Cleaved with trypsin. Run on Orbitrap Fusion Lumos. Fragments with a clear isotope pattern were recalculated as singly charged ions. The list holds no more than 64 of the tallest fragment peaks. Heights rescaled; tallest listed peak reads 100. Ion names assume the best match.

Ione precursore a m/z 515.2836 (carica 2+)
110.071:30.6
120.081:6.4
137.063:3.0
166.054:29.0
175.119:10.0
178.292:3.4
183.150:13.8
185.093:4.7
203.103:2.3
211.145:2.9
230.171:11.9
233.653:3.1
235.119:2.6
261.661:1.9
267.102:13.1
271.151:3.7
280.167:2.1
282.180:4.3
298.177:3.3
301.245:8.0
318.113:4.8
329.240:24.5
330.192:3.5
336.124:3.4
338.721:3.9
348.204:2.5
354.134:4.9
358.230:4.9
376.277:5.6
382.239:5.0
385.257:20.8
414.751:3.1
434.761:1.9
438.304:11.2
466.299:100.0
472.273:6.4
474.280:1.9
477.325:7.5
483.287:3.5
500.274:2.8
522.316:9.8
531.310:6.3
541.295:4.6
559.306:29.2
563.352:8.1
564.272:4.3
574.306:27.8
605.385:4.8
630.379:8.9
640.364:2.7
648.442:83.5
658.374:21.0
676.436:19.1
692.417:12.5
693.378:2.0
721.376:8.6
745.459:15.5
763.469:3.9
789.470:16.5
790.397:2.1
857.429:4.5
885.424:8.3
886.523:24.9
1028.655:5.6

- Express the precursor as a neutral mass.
  1028.553 Da, calculated as (m/z − 1.00728) × 2.

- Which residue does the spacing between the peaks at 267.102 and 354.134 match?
  With a residue mass of 87.032, serine (S) matches the gap of 87.032.

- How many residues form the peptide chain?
  Residue count: 7.

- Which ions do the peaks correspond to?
  immonium H (110.071); y1 (166.054); y2-CH4SO (203.103); tag ion (230.171); y2 (267.102); int. PIS-H2O (280.167); int. PIS (298.177); a1 (301.245); b1 (329.240); y3-H2O (336.124); b4++ (338.721); int. HPI (348.204); y3 (354.134); b5++ (382.239); a2 (438.304); b2 (466.299); prec-CH4SO++ (483.287); y5-CH4SO (500.274); b3 (563.352); y5 (564.272); a4 (648.442); b4 (676.436); b5-H2O (745.459); b5 (763.469)

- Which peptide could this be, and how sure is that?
  1) (tmt)-VHPISTM(ox): 99%

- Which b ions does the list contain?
  b1, b2, b3, b4 and b5.

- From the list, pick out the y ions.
  y1, y2, y3 and y5.